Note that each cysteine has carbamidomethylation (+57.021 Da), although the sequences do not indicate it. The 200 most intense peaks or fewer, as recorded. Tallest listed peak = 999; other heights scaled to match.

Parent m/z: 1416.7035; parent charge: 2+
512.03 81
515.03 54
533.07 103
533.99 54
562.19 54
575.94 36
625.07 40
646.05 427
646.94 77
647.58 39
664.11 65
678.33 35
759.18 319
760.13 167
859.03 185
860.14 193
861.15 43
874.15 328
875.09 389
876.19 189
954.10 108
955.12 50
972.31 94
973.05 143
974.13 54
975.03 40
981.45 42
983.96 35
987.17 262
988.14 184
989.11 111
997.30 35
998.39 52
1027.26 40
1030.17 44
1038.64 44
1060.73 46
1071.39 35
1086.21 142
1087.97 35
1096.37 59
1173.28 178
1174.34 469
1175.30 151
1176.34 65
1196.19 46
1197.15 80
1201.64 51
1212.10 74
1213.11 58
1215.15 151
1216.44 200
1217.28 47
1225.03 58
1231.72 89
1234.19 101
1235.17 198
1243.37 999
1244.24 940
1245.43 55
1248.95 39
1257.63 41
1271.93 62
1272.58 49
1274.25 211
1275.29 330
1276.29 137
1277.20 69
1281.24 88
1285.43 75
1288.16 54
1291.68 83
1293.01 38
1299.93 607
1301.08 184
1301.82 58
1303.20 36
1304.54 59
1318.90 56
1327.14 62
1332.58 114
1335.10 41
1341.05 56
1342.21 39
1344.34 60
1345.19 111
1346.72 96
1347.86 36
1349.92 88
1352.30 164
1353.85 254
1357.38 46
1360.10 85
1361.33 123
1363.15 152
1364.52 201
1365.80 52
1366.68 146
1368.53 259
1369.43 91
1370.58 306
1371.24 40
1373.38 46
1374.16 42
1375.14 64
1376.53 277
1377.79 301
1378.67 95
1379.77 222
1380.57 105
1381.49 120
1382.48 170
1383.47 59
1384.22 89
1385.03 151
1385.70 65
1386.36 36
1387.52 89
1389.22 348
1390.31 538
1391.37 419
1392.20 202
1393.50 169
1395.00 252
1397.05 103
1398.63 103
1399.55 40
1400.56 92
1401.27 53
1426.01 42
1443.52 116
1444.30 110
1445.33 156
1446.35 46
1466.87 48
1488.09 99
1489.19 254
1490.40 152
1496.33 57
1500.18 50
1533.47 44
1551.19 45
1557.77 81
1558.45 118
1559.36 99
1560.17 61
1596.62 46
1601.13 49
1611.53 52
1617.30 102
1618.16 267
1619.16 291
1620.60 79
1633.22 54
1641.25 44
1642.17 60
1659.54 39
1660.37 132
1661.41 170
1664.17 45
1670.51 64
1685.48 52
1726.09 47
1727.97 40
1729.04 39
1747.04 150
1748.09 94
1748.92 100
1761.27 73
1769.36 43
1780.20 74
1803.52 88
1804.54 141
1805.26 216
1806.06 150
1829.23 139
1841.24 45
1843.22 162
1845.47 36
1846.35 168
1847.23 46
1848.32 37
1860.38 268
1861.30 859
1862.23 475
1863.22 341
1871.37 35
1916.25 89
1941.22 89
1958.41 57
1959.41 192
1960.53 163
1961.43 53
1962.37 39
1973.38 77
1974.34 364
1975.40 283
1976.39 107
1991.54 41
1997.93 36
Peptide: AYLPVTDVLGGEEVDTWIDILNEDR
Confidence: 99%
Calculated monoisotopic mass: 2831.3865 Da
Mass error: +2.1 ppm
Cleavages seen: 15 of 24
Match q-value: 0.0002
Residues whose order the peaks leave open: A1-Y2, P4-V8, N22-R25
Peak identities:
533.07,y4
646.05,y5
759.18,y6
874.15,y7
987.17,y8
1173.28,y9
1274.25,y10
1389.22,y11
1803.52,y15
1243.37,y22^2+
1299.93,y23^2+
859.03,b8
972.31,b9
1086.21,b11
1344.34,b13
1443.52,b14
1558.45,b15
1659.54,b16
515.03,y4-H2O
646.94,y5 M+1
988.14,y8 M+1
1559.36,b15 M+1

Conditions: The peptides result from digestion with trypsin. The technique used to fragment the peptides was CID. Fragments were measured at unit resolution, so match them within 0.5 m/z.